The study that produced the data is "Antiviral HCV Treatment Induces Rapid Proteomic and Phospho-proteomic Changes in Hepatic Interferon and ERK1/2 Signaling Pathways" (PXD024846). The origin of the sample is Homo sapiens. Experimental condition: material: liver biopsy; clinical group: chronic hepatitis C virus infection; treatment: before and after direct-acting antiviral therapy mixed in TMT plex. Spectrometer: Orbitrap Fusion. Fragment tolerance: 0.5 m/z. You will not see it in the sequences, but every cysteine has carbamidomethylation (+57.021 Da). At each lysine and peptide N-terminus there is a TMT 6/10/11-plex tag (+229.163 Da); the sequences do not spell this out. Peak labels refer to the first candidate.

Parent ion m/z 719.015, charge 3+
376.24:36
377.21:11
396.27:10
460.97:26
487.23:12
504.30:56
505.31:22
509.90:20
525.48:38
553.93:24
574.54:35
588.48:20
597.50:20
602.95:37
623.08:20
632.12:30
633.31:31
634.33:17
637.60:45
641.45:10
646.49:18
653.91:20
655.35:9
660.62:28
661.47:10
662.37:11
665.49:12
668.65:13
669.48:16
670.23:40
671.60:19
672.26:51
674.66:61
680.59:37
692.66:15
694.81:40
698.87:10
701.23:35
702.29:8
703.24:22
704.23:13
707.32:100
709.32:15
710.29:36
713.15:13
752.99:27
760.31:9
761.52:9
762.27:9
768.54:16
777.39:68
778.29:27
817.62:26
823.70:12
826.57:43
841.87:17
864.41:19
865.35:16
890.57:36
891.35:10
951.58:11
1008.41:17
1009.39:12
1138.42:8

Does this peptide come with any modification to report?
Yes. The peptide carries the following: phosphorylation on S2.

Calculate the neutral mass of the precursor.
It is 2154.023 Da, since (m/z − 1.00728) × 3 gives that value.

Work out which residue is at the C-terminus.
Lysine (K)

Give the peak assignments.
{"376.24": "y1", "504.30": "y2", "633.31": "y3", "777.39": "y5", "864.41": "y6", "951.58": "y7", "1008.41": "y8", "823.70": "y13²⁺", "760.31": "b4", "509.90": "b6²⁺", "574.54": "b7²⁺", "602.95": "b8²⁺", "646.49": "b9²⁺", "826.57": "b13²⁺", "890.57": "b14²⁺", "487.23": "y2-NH3", "662.37": "b4-H3PO4", "396.27": "b5-H3PO4²⁺", "460.97": "b6-H3PO4²⁺", "553.93": "b8-H3PO4²⁺", "597.50": "b9-H3PO4²⁺", "669.48": "b11-H3PO4²⁺", "752.99": "b12-H2O²⁺", "525.48": "b7-H3PO4²⁺ or b3-H3PO4", "377.21": "y1 M+1", "505.31": "y2 M+1", "634.33": "y3 M+1", "778.29": "y5 M+1", "1009.39": "y8 M+1"}

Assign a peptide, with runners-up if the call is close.
LS[+79.9663]LHEEEGSSGSEQK - 99%